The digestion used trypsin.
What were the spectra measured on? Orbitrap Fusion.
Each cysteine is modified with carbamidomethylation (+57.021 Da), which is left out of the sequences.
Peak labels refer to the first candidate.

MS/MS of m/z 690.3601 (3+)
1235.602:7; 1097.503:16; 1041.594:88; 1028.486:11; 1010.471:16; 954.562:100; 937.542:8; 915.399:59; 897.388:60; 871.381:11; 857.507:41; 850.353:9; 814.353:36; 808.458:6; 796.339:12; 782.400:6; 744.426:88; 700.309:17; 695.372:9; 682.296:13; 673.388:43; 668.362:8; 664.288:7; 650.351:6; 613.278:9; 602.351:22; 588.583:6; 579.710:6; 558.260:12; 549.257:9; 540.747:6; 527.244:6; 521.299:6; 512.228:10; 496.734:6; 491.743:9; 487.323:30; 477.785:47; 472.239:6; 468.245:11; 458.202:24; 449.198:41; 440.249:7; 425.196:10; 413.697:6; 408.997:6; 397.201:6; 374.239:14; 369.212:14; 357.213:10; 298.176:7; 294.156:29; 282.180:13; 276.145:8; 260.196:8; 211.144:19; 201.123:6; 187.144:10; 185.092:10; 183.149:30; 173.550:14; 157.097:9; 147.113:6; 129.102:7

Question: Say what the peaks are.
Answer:
m/z 954.562: y(9)
m/z 1041.594: y(10)
m/z 744.426: y(7)
m/z 897.388: b(9)-H2O
m/z 915.399: b(9)
m/z 477.785: y(9)++
m/z 673.388: y(6)
m/z 857.507: y(8)
m/z 449.198: b(9)-H2O++
m/z 814.353: b(8)
m/z 487.323: y(4)
m/z 183.149: internal PL-CO
m/z 294.156: b(3)
m/z 458.202: b(9)++
m/z 602.351: y(5)
m/z 211.144: internal PL
m/z 700.309: b(7)
m/z 1010.471: b(10)-H2O
m/z 1097.503: b(11)-H2O
m/z 369.212: internal SPLA
m/z 374.239: y(3)
m/z 682.296: b(7)-H2O
m/z 282.180: internal PLA
m/z 796.339: b(8)-H2O
m/z 558.260: b(11)++
m/z 1028.486: b(10)
m/z 468.245: internal PLAAD
m/z 185.092: internal SP
m/z 425.196: b(4)
m/z 357.213: y(3)-NH3
m/z 512.228: b(5)
m/z 613.278: b(6)
m/z 549.257: b(11)-H2O++
m/z 157.097: b(2)
m/z 937.542: y(9)-NH3
m/z 260.196: y(2)
m/z 276.145: b(3)-H2O
m/z 298.176: internal ISP
m/z 129.102: a(2)
m/z 521.299: y(10)++
m/z 397.201: a(4)
m/z 147.113: y(1)
m/z 201.123: internal IS

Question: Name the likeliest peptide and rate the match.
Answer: GVHMSTSNTISPLAADLNLK
Certainty: 99%
Close rivals: none found

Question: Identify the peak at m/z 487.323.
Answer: m/z 487.323 is assigned as y(4), that is, the last 4 residues (LNLK), charge 1+.

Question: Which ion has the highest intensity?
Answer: Ion: y(9). m/z: 954.562. Corresponds to the last 9 residues (PLAADLNLK), charge 1+.